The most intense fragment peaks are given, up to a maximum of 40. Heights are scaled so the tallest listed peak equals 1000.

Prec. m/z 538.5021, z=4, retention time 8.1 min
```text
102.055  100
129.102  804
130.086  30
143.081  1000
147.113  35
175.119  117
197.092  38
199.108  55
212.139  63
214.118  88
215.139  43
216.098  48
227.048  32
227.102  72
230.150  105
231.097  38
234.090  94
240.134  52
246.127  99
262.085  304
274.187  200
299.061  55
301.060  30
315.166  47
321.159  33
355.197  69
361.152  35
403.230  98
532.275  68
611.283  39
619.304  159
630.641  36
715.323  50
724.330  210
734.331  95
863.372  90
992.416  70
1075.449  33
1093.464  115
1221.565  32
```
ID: [+43.0058]-SMVNTKPEKTEEDSEEVR
Reliability: 99%
Runners-up: none
Formula: C86H143N25O37S
Precursor mass error: -0.2 ppm
Bonds covered: 13 of 17
From protein: Hsp90 co-chaperone Cdc37 (CDC37, Q16543)
Assignments: {"102.055": "immonium E", "175.119": "y1", "234.090": "a2", "262.085": "b2", "274.187": "y2", "315.166": "internal VNT", "355.197": "internal KPE", "361.152": "b3", "403.230": "y3", "532.275": "y4", "611.283": "y10++", "619.304": "y5", "630.641": "y16+++", "715.323": "y12-H2O++", "724.330": "y12++", "734.331": "y6", "863.372": "y7", "992.416": "y8", "1075.449": "y9-H2O", "1093.464": "y9", "1221.565": "y10"}

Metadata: The sample material stems from Homo sapiens. Post-mortem brain tissue from a person with dementia was separated by ultracentrifugation into soluble and aggregated (amyloidal plaque) protein fractions to profile their proteomes and protein deamidation. Tryptic peptides of each preparation were fractionated by ERLIC and each fraction analysed by LC-MS/MS. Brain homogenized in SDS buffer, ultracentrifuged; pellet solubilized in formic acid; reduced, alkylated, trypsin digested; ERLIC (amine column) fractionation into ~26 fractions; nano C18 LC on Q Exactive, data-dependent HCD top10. The sample: run type: fraction series; material: post-mortem brain tissue; clinical group: dementia; fraction: ERLIC fraction 11. Peptides were produced with trypsin as the protease. Ions fragmented via HCD.